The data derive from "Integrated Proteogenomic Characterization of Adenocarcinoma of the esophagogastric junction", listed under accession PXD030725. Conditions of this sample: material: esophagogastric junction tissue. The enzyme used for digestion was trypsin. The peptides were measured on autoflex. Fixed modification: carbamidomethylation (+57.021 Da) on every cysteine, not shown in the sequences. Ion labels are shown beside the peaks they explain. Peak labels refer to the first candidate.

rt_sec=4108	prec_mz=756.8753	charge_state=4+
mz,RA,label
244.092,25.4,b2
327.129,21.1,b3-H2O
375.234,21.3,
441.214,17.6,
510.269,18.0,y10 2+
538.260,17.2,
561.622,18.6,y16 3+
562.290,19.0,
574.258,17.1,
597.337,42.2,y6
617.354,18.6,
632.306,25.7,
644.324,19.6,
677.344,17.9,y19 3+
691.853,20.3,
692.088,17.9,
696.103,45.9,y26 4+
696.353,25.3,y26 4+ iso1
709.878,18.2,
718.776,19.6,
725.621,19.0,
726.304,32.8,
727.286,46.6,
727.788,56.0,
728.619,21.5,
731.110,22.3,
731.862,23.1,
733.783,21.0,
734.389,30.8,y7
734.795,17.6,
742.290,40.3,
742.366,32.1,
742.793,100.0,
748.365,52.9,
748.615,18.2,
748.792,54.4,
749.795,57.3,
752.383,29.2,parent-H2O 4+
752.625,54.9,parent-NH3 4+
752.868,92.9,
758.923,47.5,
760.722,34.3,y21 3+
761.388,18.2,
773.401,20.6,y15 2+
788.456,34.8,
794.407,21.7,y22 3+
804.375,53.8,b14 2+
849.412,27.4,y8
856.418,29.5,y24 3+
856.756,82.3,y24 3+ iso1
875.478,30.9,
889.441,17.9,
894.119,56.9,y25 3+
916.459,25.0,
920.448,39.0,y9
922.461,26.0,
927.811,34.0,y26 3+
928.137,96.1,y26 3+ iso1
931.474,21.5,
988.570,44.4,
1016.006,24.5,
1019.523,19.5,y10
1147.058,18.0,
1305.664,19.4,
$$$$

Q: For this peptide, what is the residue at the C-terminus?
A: Histidine (H)

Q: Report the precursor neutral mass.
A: Applying (m/z − 1.00728) × 4 yields 3023.472 Da.

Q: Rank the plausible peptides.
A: NETLDATHLAEFHQIEGVVADHGLTLGH, probability 99%